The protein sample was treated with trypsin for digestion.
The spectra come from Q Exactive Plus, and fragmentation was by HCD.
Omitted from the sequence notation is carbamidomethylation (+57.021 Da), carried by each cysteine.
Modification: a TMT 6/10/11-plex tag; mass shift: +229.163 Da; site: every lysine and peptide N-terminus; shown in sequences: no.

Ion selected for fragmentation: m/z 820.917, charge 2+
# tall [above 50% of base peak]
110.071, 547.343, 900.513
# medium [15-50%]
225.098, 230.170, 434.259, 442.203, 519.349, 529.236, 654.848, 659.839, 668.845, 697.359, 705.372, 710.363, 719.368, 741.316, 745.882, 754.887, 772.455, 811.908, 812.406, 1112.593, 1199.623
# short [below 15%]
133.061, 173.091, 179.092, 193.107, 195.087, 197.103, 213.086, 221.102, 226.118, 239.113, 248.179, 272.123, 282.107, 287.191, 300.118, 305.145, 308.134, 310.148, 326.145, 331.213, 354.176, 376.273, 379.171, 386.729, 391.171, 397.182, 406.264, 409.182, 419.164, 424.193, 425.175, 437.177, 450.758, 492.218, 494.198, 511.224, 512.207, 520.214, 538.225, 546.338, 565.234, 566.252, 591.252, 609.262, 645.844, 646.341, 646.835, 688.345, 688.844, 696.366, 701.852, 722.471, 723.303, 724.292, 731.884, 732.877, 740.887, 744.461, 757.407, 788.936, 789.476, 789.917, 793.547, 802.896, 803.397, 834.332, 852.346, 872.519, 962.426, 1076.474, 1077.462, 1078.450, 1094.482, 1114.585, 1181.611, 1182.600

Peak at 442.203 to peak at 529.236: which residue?
The separation is 87.033, consistent with serine (S) at residue mass 87.032.

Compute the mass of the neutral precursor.
1639.819 Da [(m/z − 1.00728) × 2].

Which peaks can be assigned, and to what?
imm H = 110.071 | y1 = 133.061 | int TA = 173.091 | int SH-CO = 197.103 | int PD = 213.086 | int HT-H2O = 221.102 | int SH = 225.098 | int PQ = 226.118 | intact tag = 230.170 | int HT = 239.113 | int PDS-H2O = 282.107 | b1 = 287.191 | int PDS = 300.118 | y3 = 305.145 | int SHT-H2O = 308.134 | int HTA = 310.148 | int SHT = 326.145 | int PQQ = 354.176 | int SHTA = 397.182 | a2 = 406.264 | y4-H2O = 424.193 | y4-NH3 = 425.175 | b2 = 434.259 | int PDSH = 437.177 | y4 = 442.203 | y5-H2O = 511.224 | y5-NH3 = 512.207 | a3 = 519.349 | y5 = 529.236 | int PDSHT = 538.225 | b3 = 547.343 | int PQQPD = 566.252 | int PDSHTA = 609.262 | b10-H2O²⁺ = 659.839 | b10²⁺ = 668.845 | b11-H2O²⁺ = 710.363 | b11²⁺ = 719.368 | y7-H2O = 723.303 | y7-NH3 = 724.292 | y7 = 741.316 | a5 = 744.461 | b12-H2O²⁺ = 745.882 | b12²⁺ = 754.887 | b5 = 772.455 | precursor-H2O²⁺ = 811.908 | precursor-NH3²⁺ = 812.406 | y8-NH3 = 852.346 | a6 = 872.519 | b6 = 900.513 | y10-H2O = 1076.474 | y10-NH3 = 1077.462 | y10 = 1094.482 | b8 = 1112.593 | b9-H2O = 1181.611 | b9-NH3 = 1182.600 | b9 = 1199.623

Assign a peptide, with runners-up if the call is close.
GFLPQQPDSHTAN
Reliability: 0.99

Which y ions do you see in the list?
y1, y3, y4, y5, y7 and y10.

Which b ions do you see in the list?
b1, b2, b3, b5, b6, b8, b9, b10, b11 and b12.

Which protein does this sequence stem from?
SagB/ThcOx family dehydrogenase (E8L03_08870, A0ABX6NFF8), residues 341 to 353; number of other genes with the same peptide: 1.

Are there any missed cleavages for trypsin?
The peptide contains none.